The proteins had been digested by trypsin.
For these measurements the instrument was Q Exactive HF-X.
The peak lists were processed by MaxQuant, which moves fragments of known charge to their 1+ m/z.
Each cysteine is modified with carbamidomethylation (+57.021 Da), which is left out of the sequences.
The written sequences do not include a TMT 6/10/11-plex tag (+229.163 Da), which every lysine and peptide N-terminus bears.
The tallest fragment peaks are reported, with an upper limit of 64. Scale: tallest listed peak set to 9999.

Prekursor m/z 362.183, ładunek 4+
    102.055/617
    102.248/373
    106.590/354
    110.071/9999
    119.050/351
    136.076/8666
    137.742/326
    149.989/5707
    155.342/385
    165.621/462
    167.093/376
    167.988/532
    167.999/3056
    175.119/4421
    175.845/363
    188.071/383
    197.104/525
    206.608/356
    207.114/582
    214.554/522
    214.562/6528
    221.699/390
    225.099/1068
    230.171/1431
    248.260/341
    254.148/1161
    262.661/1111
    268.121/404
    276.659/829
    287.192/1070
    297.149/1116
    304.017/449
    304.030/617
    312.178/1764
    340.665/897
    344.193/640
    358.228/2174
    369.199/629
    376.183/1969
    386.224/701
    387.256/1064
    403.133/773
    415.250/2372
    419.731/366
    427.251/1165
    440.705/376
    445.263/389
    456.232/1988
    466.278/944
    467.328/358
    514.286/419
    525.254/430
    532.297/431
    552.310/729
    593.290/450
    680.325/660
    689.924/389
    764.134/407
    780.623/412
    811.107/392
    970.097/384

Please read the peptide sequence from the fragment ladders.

Precursor record: m/z 362.183 | charge 4+ | neutral mass 1444.703 Da.

y ions in order from the C-terminus, measured from water plus a proton (19.018):
y1 175.119: +156.101 = R
y2 312.178: +137.059 = H
y3 369.199: +57.021 = G
y4 456.232: +87.033 = S
y5 593.290: +137.058 = H
y6 680.325: +87.035 = S
From the last y ion to the whole peptide (MH+): 765.39 = a stretch of undetermined residues

In the b series, reading runs from the N-terminus and begins at a proton (1.007):
b1 358.228: +357.221 = Q with the terminal +229.16
b2 445.263: +87.035 = S
b3 532.297: +87.034 = S

From b 532.297, y 680.325 and the neutral mass: 234.10 = a mass that would fit A + Y, or F + S, or H + P

Partial sequence: QSS[234.10 Da]SHSGHR.

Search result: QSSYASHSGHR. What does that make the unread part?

Gap 234.10 -> YA (234.100)
Total: 1444.701 Da calculated, 1444.703 Da from the precursor.

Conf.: 99%
Peaks accounted for: {"110.071": "imm H", "136.076": "imm Y", "175.119": "y1", "358.228": "b1", "456.232": "y4", "376.183": "y7^2", "312.178": "y2", "230.171": "tag ion", "427.251": "b2-18", "297.149": "y5^2", "225.099": "int SH", "340.665": "y6^2", "680.325": "y6", "369.199": "y3", "197.104": "int SH-28", "593.290": "y5", "532.297": "b3", "514.286": "b3-18", "445.263": "b2"}